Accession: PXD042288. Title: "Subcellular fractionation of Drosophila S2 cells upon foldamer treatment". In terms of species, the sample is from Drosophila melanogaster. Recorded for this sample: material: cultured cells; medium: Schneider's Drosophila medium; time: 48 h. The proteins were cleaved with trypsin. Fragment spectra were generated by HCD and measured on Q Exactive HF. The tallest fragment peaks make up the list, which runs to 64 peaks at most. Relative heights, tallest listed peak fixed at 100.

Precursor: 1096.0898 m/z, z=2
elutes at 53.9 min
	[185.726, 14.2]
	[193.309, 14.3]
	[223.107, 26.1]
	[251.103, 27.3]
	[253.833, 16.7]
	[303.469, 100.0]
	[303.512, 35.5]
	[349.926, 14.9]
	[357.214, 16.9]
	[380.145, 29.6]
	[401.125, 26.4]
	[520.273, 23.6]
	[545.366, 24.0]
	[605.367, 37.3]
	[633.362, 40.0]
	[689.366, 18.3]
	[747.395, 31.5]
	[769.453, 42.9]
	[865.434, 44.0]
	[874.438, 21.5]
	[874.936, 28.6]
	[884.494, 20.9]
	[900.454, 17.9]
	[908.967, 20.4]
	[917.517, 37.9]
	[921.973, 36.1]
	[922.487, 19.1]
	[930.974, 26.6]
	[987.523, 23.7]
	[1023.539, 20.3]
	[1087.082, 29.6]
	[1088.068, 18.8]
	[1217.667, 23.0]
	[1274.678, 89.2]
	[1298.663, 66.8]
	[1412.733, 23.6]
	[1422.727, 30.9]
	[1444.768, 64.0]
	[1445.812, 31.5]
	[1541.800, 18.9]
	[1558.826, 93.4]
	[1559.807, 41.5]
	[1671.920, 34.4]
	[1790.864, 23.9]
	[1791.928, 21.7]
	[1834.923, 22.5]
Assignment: KVEYINGLGSFVDSHTLLAK
P(correct): 99%
Could also be: n/a
Matched intensity: 59%; From protein: Thioredoxin reductase 1, mitochondrial (Trxr1, P91938); Organism: Drosophila melanogaster
Matched peaks:
- y15+, 1558.826
- y12+, 1274.678
- y14+, 1444.768
- b16-H2O++, 865.434
- y7+, 769.453
- b5+, 633.362
- b8+, 917.517
- a5+, 605.367
- b17-H2O++, 921.973
- y16+, 1671.920
- b6+, 747.395
- b13+, 1422.727
- prec-H2O++, 1087.082
- b16++ M+1, 874.936
- b17++, 930.974
- y5+, 545.366
- b18++, 987.523
- b4+, 520.273
- y11+, 1217.667
- b16++, 874.438
- y8+, 884.494
- y17-H2O++, 908.967
- y19-NH3++, 1023.539
- y15-NH3+, 1541.800
- b3+, 357.214